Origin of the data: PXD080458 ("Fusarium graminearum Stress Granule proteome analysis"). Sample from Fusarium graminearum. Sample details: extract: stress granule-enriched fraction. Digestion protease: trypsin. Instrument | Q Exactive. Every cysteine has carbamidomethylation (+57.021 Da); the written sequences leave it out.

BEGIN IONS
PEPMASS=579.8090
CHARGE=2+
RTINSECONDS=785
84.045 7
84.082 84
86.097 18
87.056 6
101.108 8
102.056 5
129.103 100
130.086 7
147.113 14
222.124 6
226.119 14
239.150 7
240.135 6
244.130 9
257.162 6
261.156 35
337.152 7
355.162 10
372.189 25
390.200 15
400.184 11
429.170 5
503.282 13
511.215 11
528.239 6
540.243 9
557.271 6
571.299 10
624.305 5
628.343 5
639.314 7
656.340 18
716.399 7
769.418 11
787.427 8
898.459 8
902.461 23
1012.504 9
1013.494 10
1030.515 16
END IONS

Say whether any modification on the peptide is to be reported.
No reportable modification.

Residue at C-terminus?
Lysine, K.

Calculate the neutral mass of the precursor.
The value is 1157.603 Da, the product of (m/z − 1.00728) and 2.

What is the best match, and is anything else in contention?
KQDANVIENK
Match confidence: 0.99

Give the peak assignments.
147.113: y1 +K, 261.156: y2 +N, 390.200: y3 +E, 503.282: y4 +I, 716.399: y6 +NV, 787.427: y7 +A, 902.461: y8 +D, 1030.515: y9 +Q, 257.162: b2 +KQ, 372.189: b3 +D, 557.271: b5 +AN, 656.340: b6 +V, 769.418: b7 +I, 898.459: b8 +E, 1012.504: b9 +N, 129.103: y1-H2O, 130.086: y1-NH3, 244.130: y2-NH3, 1013.494: y9-NH3, 239.150: b2-H2O, 240.135: b2-NH3, 355.162: b3-NH3, 540.243: b5-NH3, 639.314: b6-NH3, 101.108: a1, 628.343: a6, 571.299: precursor-NH3^2, 400.184: internal DANV, 429.170: internal QDAN, 84.045: immonium E-H2O, 84.082: immonium K-NH3, 86.097: immonium L/I, 87.056: immonium N, 102.056: immonium E